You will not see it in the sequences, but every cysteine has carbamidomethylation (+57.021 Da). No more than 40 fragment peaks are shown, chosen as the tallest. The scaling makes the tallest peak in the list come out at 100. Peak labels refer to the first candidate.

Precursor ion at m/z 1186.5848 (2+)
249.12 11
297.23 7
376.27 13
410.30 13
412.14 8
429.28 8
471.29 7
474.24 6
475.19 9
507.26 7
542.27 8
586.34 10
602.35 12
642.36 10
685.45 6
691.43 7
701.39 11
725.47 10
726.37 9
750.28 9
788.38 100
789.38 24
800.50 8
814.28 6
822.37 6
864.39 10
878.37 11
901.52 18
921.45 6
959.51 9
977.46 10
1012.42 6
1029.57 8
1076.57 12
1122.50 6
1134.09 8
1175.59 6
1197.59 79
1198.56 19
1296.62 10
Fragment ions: 376.27 -> y3; 475.19 -> y4; 691.43 -> y6; 788.38 -> y7; 901.52 -> y8; 1029.57 -> y9; 1197.59 -> y11; 1296.62 -> y12; 507.26 -> b4; 750.28 -> b7; 878.37 -> b8; 977.46 -> b9; 1076.57 -> b10; 1175.59 -> b11; 586.34 -> y5-18; 1012.42 -> y9-17; 959.51 -> b9-18; 249.12 -> a2; 789.38 -> y7 isotope; 1198.56 -> y11 isotope
Sequence: YIDDN(+0.98)GAQVVVPAQIPSEVNDK
Probability: 0.65
Lower-ranked matches: YIDDN(+0.98)GAQVVVPAQLPSEVNDK, probability 0.30
The sequence fits with Ile and with Leu.

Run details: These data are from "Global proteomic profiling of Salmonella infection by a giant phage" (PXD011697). Experimental condition: organism: Salmonella enterica serovar Typhimurium; material: cells; medium: M9CA medium with glucose. Digestion enzyme: trypsin. Instrument: Orbitrap Fusion Lumos. Low-resolution MS/MS; allow 0.5 m/z on fragment masses.